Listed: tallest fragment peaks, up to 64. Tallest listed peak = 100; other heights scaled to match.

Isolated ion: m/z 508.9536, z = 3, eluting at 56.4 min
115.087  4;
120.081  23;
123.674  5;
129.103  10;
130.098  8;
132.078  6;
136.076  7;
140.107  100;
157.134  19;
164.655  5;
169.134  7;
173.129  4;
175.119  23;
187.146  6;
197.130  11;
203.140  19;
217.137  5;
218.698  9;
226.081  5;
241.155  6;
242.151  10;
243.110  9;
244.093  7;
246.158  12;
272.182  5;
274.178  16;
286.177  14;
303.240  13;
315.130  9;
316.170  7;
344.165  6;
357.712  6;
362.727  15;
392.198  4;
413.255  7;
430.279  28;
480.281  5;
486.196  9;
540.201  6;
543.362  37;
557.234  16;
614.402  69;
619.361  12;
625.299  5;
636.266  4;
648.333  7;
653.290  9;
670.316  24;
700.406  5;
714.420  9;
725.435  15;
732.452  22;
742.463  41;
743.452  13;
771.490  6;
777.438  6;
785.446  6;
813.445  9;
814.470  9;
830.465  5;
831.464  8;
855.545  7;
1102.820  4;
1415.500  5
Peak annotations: 175.119 [y1]; 246.158 [y2]; 430.279 [y3]; 543.362 [y4]; 272.182 [y4^2]; 614.402 [y5]; 742.463 [y6]; 855.545 [y7]; 243.110 [b2]; 486.196 [b4]; 557.234 [b5]; 670.316 [b6]; 413.255 [y3-NH3]; 725.435 [y6-NH3]; 226.081 [b2-NH3]; 540.201 [b5-NH3]; 653.290 [b6-NH3]; 315.130 [NEA internal]
Potential peptides:
1) NQNEALLQAIK(+56.03)AR, good, 90%
Modifications: propionylation on K11
Molecular formula: C65H113N21O21
Theoretical neutral mass: 1523.8420 Da
Intensity explained: 40%
Bond coverage: 10 of 12
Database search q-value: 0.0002
Precursor neutral mass: 1523.839 Da
Residues the ladder does not order: N1-Q2, N3-E4

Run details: The sample originates from Homo sapiens. The study asks how pediatric glioma histone H3.3 mutations (K27M, G34R, G34V) affect histone modifications alongside aberrant DNA repair. U2OS cells expressing SNAP-tagged wild-type or mutant H3.3 were extracted, and histone bands were profiled for post-translational modifications by label-free LC-MS/MS, with solvent blanks included. The sample: strain: U2OS; material: cells (histone gel bands from total extract). Enzyme: trypsin. Run on Q Exactive HF, fragmented with HCD.